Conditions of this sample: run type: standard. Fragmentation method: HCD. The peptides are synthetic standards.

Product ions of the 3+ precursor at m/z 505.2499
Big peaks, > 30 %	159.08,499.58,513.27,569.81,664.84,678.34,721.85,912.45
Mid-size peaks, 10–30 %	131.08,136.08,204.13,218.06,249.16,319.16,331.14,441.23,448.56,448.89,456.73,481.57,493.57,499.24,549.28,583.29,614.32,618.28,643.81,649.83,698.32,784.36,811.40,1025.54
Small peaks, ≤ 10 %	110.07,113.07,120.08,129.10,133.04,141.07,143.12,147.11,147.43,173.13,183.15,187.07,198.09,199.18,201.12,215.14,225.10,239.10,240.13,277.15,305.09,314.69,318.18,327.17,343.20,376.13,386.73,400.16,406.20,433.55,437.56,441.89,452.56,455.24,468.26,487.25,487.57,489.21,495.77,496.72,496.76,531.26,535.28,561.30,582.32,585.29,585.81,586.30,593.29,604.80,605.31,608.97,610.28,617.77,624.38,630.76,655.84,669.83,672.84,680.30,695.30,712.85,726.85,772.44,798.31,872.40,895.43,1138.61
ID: ASGC[+57.0215]LITLDQHNGK
Certainty: very high, 99%
Other possibilities: none close
Formula: C62H104N20O22S
Calculated monoisotopic mass: 1512.7355 Da
Error: -5.0 ppm
Matched intensity: 54%
Residues whose order the peaks leave open: none
Marked peaks:
mz,ion
110.07,immonium H
129.10,y1-18
131.08,a2
133.04,immonium C(cam)
141.07,b2-18
147.11,y1
159.08,b2
198.09,b3-18
204.13,y2
215.14,IT internal
218.06,GC[+57.0215] internal
305.09,SGC[+57.0215] internal
318.18,y3
331.14,GC[+57.0215]L internal
376.13,b4
406.20,y7^2+
433.55,y11^3+
452.56,y12^3+
455.24,y4
456.73,y8^2+
481.57,y13^3+
489.21,b5
499.24,parent-18^3+
513.27,y9^2+
561.30,y10-17^2+
569.81,y10^2+
583.29,y5
649.83,y11^2+
669.83,y12-17^2+
678.34,y12^2+
680.30,y6-18
698.32,y6
712.85,y13-18^2+
721.85,y13^2+
811.40,y7
895.43,y8-17
912.45,y8
1025.54,y9
1138.61,y10